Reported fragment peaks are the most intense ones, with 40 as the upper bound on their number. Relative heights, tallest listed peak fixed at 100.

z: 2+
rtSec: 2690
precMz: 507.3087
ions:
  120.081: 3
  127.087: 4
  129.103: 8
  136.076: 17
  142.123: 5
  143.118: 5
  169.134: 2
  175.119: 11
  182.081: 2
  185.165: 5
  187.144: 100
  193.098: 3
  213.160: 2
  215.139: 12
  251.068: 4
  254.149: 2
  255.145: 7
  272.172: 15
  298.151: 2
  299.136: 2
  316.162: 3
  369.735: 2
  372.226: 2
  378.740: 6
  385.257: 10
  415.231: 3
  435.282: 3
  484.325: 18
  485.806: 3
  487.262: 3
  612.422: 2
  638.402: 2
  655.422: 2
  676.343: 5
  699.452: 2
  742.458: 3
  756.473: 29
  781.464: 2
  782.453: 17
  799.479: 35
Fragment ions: none
Proposed sequence: no peptide assigned

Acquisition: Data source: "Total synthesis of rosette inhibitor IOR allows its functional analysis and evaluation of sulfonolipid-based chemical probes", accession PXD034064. Proteins were cut into peptides with trypsin.